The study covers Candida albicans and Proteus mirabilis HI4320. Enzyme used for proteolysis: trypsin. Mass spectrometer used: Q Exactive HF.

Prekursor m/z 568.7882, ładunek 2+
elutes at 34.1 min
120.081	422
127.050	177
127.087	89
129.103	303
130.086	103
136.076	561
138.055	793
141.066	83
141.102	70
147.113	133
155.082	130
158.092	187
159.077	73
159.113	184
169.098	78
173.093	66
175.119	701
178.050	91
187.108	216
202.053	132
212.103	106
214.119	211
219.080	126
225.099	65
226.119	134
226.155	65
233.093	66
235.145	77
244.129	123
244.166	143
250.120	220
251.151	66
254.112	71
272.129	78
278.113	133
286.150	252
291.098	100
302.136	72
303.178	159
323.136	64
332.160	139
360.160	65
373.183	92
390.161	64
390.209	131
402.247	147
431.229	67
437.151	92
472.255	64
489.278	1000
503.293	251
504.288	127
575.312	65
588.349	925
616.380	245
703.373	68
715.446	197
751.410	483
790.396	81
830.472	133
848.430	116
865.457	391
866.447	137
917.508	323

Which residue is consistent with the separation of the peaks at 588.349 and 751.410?
Gap of 163.061 observed, consistent with residue mass 163.063 for tyrosine (Y).

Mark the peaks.
489.278	y5+
588.349	y6+
175.119	y1+
136.076	imm. Y
751.410	y7+
865.457	y8+
286.150	y3-NH3+
250.120	int. NY-CO
187.108	int. VS
214.119	int. VN
158.092	y1-NH3+
159.113	int. VS-CO
303.178	y3+
402.247	y4+
278.113	int. NY
244.129	a3+
848.430	y8-NH3+
169.098	int. VS-H2O
254.112	b3-H2O+
472.255	y5-NH3+

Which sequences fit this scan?
GDVNYVSVGAR - confident

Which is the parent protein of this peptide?
Transferase (PMI3294, B4F1M3, Proteus mirabilis), residues 48 to 58.